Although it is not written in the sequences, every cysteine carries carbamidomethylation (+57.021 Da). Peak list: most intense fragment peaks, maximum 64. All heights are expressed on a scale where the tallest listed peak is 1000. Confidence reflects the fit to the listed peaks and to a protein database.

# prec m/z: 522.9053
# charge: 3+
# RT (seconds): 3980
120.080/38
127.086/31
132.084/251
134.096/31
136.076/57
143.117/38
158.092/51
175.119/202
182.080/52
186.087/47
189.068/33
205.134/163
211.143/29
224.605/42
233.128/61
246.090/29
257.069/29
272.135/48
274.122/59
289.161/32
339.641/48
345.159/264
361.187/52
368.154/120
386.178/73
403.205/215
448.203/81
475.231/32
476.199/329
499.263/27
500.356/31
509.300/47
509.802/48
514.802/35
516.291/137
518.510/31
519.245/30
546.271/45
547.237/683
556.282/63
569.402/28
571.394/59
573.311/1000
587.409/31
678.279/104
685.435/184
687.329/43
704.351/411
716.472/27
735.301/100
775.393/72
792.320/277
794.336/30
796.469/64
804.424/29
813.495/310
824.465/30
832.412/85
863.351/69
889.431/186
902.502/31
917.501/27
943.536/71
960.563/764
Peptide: (+28.03)-MGQMAMGGAMGINNR
Confidence in the match: fairly high, 90%
Other possibilities: none
Chemical formula: C61H107N21O19S4
Precursor error: +0.4 ppm
Cleavages seen: 12 of 14
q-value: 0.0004
Observed mass: 1565.694 Da
Identified fragments:
- a1, 132.084
- y1-NH3, 158.092
- y1, 175.119
- internal-GQ, 186.087
- internal-MG, 189.068
- internal-MGG, 246.090
- y2-NH3, 272.135
- y2, 289.161
- b3, 345.159
- y3-NH3, 386.178
- y3, 403.205
- a4, 448.203
- b4, 476.199
- y4-NH3, 499.263
- y4, 516.291
- a5, 519.245
- b5, 547.237
- y5-NH3, 556.282
- y5, 573.311
- b6, 678.279
- y6-NH3, 687.329
- y6, 704.351
- b7, 735.301
- y7, 775.393
- b8, 792.320
- y8, 832.412
- b9, 863.351
- y9, 889.431

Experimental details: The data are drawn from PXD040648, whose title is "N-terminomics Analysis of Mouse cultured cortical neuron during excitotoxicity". Organism(s): Mus musculus. Experimental condition: strain: C57BL/6; material: primary cortical neurons (embryonic, 7 days in vitro); medium: neurobasal medium with B27; extract: N-terminal peptide enrichment (TAILS); fraction: fraction 1. Enzyme used for proteolysis: trypsin. The mass spectrometer used was LTQ Orbitrap, with HCD as the fragmentation method.